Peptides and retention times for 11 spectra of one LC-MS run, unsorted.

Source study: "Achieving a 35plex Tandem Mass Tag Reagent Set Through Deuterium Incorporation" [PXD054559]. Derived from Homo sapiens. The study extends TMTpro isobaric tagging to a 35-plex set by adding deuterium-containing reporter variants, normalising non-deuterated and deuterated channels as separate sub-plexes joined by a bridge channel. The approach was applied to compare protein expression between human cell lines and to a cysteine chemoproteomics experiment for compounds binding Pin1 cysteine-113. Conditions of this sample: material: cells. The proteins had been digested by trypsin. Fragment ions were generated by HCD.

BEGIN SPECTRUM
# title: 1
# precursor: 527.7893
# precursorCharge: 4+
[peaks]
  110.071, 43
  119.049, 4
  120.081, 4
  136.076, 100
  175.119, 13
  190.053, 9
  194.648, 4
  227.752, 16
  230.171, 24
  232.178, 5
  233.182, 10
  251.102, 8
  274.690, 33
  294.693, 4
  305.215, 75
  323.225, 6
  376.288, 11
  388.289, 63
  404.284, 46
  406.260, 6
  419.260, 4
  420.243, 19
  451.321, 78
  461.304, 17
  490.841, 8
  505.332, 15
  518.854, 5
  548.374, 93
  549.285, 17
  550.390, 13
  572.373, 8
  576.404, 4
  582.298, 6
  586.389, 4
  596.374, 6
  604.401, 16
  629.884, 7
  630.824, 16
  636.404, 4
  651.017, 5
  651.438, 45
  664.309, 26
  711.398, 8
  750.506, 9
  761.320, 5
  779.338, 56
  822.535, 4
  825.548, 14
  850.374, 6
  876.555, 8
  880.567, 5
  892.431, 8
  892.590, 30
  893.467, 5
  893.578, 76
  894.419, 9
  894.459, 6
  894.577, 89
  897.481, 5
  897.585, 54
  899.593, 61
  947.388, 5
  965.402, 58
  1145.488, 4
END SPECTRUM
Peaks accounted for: 136.076: immonium Y; 548.374: y2; 451.321: y1; 305.215: cleaved tag; 965.402: b6; 779.338: b4; 274.690: y2(2+); 664.309: b3; 420.243: b1; 549.285: b2; 572.373: y4(2+); 490.841: y3(2+); 711.398: internal DYK(tmtpro); 629.884: y5(2+); 850.374: b5; 947.388: b6-H2O; 761.320: b4-H2O
Leading candidate: (tmtpro)-DEDDADYK(tmtpro)PK(tmtpro) [0.99]
Eluted at 23.3 min

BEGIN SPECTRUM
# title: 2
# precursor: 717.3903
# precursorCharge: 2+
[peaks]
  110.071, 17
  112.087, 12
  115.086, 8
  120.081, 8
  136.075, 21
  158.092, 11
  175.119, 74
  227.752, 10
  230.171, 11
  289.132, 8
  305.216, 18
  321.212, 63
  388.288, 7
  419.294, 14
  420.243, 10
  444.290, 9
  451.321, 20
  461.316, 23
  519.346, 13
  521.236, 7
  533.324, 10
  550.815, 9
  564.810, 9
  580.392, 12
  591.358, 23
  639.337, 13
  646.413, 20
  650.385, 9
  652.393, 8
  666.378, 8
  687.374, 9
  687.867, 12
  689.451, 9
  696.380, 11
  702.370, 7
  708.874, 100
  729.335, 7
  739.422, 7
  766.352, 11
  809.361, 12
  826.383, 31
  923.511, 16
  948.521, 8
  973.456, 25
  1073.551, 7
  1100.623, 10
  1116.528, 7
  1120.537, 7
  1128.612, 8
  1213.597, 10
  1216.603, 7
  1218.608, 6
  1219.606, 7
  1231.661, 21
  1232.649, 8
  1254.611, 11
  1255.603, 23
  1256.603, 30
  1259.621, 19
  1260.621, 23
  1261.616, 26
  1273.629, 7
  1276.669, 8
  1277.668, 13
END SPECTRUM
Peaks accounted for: 708.874: p-NH3(2+); 175.119: y1; 826.383: y6; 973.456: y7; 461.316: b1; 591.358: b2-NH3; 136.075: immonium Y; 305.216: cleaved tag; 112.087: immonium R-NH3; 580.392: a2; 809.361: y6-NH3; 158.092: y1-NH3; 1100.623: a6; 564.810: b6(2+); 948.521: b5-NH3; 120.081: immonium F; 289.132: y2-NH3; 1128.612: b6; 729.335: y5; 521.236: internal PPYY
Leading candidate: (tmtpro)-RFPPYYMR [0.99]
Eluted at 35.0 min

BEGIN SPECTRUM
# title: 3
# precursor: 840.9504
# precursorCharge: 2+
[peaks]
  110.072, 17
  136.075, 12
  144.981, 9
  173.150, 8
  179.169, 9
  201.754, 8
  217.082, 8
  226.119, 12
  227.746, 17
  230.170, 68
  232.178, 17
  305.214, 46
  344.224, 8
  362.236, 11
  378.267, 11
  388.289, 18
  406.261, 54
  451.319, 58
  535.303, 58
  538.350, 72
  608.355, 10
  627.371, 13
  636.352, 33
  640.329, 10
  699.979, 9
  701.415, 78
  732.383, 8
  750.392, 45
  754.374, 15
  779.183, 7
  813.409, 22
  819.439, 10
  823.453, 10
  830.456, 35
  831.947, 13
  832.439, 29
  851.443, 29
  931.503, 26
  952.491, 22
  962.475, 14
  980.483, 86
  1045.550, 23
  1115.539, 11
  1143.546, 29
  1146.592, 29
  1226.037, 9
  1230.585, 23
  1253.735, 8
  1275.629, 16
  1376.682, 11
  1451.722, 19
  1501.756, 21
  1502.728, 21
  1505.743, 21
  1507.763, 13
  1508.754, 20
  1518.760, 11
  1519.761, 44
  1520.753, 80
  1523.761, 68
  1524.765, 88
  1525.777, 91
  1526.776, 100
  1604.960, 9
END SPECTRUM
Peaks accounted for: 980.483: b6; 701.415: y3; 538.350: y2; 451.319: y1; 535.303: b2; 406.261: b1; 305.214: cleaved tag; 750.392: b4; 830.456: y4; 636.352: b3; 832.439: p-NH3(2+); 851.443: b5; 1143.546: b7; 1146.592: y7; 931.503: y5; 1230.585: b8; 1045.550: y6; 952.491: a6; 1275.629: y8; 962.475: b6-H2O; 831.947: p-H2O(2+); 136.075: immonium Y; 378.267: a1; 608.355: a3; 732.383: b4-H2O
Leading candidate: (tmtpro)-TETNTEYSK(tmtpro) [0.99]
Eluted at 15.3 min

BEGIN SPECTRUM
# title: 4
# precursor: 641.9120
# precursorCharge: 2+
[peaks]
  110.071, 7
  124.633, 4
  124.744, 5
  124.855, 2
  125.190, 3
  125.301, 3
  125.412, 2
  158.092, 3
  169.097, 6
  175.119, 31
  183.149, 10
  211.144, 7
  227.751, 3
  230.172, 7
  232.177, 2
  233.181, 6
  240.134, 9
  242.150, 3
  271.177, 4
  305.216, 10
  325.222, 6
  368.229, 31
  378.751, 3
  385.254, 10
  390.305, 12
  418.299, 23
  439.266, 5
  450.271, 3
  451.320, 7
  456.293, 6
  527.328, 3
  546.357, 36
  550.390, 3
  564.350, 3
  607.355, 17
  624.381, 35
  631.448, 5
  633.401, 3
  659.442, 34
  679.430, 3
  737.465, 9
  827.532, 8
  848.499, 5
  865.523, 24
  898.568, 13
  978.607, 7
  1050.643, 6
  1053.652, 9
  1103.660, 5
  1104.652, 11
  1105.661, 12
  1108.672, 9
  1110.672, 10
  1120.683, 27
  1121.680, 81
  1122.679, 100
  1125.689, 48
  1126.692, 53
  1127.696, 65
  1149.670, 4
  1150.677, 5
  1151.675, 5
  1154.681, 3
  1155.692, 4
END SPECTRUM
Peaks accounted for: 546.357: b2; 624.381: y6; 659.442: b3; 368.229: y3-NH3; 175.119: y1; 865.523: y8; 418.299: b1; 607.355: y6-NH3; 898.568: b6; 390.305: a1; 385.254: y3; 305.216: cleaved tag; 240.134: internal PAA; 737.465: y7; 827.532: b5; 456.293: y4; 439.266: y4-NH3; 848.499: y8-NH3; 631.448: a3; 271.177: y2-NH3; 633.401: p-NH3(2+); 158.092: y1-NH3; 527.328: y5; 450.271: internal PAAPI
Leading candidate: (tmtpro)-IQIPAAPIR [0.99]
Eluted at 57.3 min

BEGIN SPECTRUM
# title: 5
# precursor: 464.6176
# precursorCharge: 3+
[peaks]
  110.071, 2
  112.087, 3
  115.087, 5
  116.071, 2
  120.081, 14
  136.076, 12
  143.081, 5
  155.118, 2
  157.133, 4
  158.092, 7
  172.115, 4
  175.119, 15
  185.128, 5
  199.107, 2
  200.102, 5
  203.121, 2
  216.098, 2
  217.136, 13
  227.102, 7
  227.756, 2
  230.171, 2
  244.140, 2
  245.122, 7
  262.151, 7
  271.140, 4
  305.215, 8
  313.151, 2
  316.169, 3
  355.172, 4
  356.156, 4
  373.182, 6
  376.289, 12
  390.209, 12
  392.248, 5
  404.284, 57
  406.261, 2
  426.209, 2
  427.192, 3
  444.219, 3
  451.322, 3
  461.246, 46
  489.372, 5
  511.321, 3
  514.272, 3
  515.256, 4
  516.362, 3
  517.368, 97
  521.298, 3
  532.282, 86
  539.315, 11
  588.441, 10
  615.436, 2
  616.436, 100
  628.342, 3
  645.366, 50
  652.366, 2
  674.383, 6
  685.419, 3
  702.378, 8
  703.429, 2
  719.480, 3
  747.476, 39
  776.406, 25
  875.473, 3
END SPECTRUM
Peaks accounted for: 616.436: b3; 517.368: b2; 532.282: y5; 404.284: b1; 645.366: y6; 461.246: y4; 747.476: b4; 776.406: y7; 175.119: y1; 390.209: y3; 376.289: a1; 588.441: a3; 305.215: cleaved tag; 158.092: y1-NH3; 262.151: y2; 245.122: y2-NH3; 373.182: y3-NH3; 115.087: internal AA-CO; 185.128: internal LA; 143.081: internal AA; 200.102: internal AQ; 489.372: a2; 157.133: internal LA-CO; 515.256: y5-NH3; 271.140: internal AAQ; 719.480: a4; 444.219: y4-NH3; 514.272: y5-H2O; 875.473: y8; 628.342: y6-NH3; 316.169: internal MLA; 112.087: immonium R-NH3; 216.098: internal QS; 244.140: y2-H2O
Leading candidate: (tmtpro)-VLVMLAAQSR [0.99]
Eluted at 71.9 min

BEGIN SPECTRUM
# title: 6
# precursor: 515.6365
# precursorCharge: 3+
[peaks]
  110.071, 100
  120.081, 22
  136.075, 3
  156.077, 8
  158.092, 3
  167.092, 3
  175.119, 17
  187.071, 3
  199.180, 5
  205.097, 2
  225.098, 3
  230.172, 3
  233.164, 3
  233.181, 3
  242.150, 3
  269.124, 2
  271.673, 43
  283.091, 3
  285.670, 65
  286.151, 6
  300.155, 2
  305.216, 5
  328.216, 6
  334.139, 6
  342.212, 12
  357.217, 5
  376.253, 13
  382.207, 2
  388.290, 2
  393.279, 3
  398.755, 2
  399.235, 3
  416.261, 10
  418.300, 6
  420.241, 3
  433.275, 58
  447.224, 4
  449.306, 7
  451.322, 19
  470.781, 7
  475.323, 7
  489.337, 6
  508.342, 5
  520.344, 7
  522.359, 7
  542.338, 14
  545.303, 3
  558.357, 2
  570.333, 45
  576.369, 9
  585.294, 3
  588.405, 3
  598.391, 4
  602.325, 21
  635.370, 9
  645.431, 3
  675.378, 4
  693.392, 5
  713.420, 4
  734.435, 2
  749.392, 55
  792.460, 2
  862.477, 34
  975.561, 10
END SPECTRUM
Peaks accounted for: 110.071: immonium H; 285.670: b3(2+); 433.275: b2; 749.392: y6; 570.333: b3; 862.477: y7; 120.081: immonium F; 602.325: y5; 175.119: y1; 542.338: a3; 376.253: b1; 342.212: b4(2+); 416.261: y3; 975.561: y8; 334.139: internal FGE; 286.151: y2-NH3; 305.216: cleaved tag; 447.224: internal LFGE; 585.294: y5-NH3; 158.092: y1-NH3; 242.150: internal LQ; 399.235: y3-NH3; 187.071: internal GE; 545.303: y4; 300.155: internal GEL; 398.755: b5(2+); 205.097: internal FG
Leading candidate: (tmtpro)-AGHLLFGELQR [0.99]
Eluted at 51.8 min

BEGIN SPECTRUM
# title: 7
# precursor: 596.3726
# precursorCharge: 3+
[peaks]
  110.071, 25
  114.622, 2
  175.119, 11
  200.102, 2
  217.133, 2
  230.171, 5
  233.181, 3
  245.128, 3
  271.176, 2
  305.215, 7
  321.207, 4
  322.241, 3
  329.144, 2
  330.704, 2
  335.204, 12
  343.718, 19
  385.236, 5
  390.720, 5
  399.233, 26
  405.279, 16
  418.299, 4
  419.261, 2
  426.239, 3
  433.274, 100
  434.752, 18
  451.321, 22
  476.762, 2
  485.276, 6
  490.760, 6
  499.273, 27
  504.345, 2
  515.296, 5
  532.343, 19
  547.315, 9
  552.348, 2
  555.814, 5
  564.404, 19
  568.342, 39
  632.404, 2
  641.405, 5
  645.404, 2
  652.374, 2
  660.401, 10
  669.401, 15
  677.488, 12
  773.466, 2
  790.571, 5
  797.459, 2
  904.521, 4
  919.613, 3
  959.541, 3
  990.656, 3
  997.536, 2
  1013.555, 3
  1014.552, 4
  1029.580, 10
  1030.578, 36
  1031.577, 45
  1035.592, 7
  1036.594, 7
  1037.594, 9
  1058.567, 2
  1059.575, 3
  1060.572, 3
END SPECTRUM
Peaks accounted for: 499.273: b6(2+); 399.233: b4(2+); 110.071: immonium H; 451.321: y1; 532.343: b2; 564.404: y2; 434.752: b5(2+); 669.401: b3; 335.204: b3(2+); 677.488: y3; 305.215: cleaved tag; 490.760: b6-NH3(2+); 555.814: b7(2+); 790.571: y4; 390.720: b4-NH3(2+); 641.405: a3; 418.299: b1; 990.656: y6; 426.239: b5-NH3(2+); 919.613: y5; 419.261: y8(3+); 329.144: internal QAE; 504.345: a2; 997.536: b6; 797.459: b4; 652.374: b3-NH3
Leading candidate: (tmtpro)-LNHQAELLLK(tmtpro) [0.99]
Eluted at 54.7 min

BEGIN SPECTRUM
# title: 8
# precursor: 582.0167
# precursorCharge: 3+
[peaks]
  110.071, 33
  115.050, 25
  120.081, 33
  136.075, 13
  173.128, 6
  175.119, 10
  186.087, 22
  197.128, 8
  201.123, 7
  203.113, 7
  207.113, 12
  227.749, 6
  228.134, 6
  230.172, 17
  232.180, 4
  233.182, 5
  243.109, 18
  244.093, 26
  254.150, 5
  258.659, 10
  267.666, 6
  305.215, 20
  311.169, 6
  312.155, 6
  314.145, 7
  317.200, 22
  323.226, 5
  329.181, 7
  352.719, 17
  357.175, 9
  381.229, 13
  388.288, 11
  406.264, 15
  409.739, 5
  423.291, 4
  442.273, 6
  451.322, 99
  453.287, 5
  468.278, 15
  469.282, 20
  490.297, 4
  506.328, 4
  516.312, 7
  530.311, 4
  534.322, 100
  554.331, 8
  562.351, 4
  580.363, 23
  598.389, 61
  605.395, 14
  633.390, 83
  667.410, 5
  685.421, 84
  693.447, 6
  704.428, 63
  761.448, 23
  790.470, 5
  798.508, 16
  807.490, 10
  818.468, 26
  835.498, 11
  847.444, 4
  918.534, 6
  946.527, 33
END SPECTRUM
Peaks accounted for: 534.322: b2; 451.322: y1; 685.421: y3; 633.390: b3; 704.428: b4; 598.389: y2; 946.527: b7; 120.081: immonium F; 818.468: b6; 115.050: internal GG; 761.448: b5; 186.087: internal GQ; 305.215: cleaved tag; 243.109: internal GGQ; 798.508: y4; 406.264: b1; 605.395: a3; 201.123: internal LS; 314.145: internal AGGQ; 516.312: b2-H2O; 329.181: internal QLS; 311.169: internal QLS-H2O; 228.134: internal QV; 918.534: a7; 173.128: internal LS-CO; 667.410: y3-H2O; 506.328: a2
Leading candidate: (tmtpro)-TQVAGGQLSFK(tmtpro) [0.90]
Eluted at 47.9 min

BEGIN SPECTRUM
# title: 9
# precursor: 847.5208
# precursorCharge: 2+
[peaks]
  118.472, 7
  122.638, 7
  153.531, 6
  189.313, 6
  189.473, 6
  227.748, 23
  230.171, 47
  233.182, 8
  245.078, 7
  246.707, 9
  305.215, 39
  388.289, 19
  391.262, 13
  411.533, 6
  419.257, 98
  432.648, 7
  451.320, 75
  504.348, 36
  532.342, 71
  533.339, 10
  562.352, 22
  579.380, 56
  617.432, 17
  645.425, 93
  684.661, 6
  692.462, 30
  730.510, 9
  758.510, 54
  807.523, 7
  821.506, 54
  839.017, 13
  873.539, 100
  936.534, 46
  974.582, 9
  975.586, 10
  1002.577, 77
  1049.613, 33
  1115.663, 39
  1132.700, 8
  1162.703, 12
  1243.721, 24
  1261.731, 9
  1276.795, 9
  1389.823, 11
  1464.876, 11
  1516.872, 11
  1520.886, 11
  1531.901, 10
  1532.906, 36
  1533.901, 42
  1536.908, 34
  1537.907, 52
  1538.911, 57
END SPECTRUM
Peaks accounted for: 873.539: b5; 419.257: b1; 645.425: b3; 1002.577: b6; 451.320: y1; 532.342: b2; 579.380: y2; 821.506: y4; 758.510: b4; 936.534: y5; 305.215: cleaved tag; 1115.663: b7; 504.348: a2; 1049.613: y6; 692.462: y3; 1243.721: b8; 562.352: y2-NH3; 617.432: a3; 391.262: a1; 1162.703: y7; 975.586: a6 13C; 730.510: a4; 974.582: a6; 245.078: internal DE
Leading candidate: (tmtpro)-NLLLDELQK(tmtpro) [0.99]
Eluted at 77.5 min

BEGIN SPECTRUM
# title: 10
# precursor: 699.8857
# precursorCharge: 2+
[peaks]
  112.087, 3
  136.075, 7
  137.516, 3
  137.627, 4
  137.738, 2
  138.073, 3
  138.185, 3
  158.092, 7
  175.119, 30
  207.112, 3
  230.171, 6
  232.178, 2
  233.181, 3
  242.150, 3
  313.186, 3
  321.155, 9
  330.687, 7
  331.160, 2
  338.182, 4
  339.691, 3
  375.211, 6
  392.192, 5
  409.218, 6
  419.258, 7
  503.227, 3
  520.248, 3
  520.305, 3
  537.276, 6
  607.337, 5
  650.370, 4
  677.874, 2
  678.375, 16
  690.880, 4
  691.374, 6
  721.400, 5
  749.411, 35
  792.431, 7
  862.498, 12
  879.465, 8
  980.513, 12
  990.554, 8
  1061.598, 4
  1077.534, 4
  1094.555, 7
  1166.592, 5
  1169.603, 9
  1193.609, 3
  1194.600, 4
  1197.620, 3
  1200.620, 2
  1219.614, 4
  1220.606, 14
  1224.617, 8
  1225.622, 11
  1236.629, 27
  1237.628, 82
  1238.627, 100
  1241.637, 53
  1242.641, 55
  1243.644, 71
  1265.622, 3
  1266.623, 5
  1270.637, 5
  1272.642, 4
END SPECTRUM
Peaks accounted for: 749.411: b5; 175.119: y1; 678.375: b4; 980.513: y9; 862.498: b6; 321.155: y2-NH3; 879.465: y8; 990.554: b7; 419.258: b1; 158.092: y1-NH3; 136.075: immonium Y; 792.431: y7; 691.374: p-NH3(2+); 537.276: y4; 409.218: y3; 721.400: y6; 607.337: b3; 392.192: y3-NH3; 338.182: y2; 1061.598: b8; 690.880: p-H2O(2+); 520.248: y4-NH3; 313.186: internal AIQ; 520.305: b2; 112.087: immonium R-NH3; 331.160: internal TSAA
Leading candidate: (tmtpro)-NTSAAIQAYR [0.99]
Eluted at 18.1 min

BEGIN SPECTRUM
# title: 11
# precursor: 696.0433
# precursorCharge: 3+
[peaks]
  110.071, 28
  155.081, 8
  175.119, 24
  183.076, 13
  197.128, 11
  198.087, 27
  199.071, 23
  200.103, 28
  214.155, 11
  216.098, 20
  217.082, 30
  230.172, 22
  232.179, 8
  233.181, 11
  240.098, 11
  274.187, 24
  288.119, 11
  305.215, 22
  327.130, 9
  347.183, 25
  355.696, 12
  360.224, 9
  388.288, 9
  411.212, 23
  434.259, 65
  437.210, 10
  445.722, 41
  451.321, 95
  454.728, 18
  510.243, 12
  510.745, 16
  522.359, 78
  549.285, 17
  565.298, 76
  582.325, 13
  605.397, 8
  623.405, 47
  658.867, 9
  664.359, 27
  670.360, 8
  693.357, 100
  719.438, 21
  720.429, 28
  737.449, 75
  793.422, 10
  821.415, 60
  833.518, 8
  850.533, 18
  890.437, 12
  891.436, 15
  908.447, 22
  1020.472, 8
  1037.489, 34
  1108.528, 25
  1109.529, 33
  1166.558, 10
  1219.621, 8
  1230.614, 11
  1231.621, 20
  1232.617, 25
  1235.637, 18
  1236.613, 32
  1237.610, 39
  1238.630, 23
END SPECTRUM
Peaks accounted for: 693.357: b3; 451.321: y1; 522.359: y2; 565.298: b2; 737.449: y4; 434.259: b1; 821.415: b4; 623.405: y3; 1037.489: b6; 1109.529: b7 13C; 217.082: internal SE; 200.103: internal AQ; 720.429: y4-NH3; 198.087: internal QS-H2O; 1108.528: b7; 199.071: internal SE-H2O; 305.215: cleaved tag; 908.447: b5; 719.438: y4-H2O; 216.098: internal QS; 850.533: y5; 890.437: b5-H2O; 288.119: internal SEA; 793.422: a4; 360.224: y4-H2O(2+); 1020.472: b6-NH3; 605.397: y3-H2O
Leading candidate: (tmtpro)-EMQQSEAQINTAK(tmtpro) [0.99]
Eluted at 28.5 min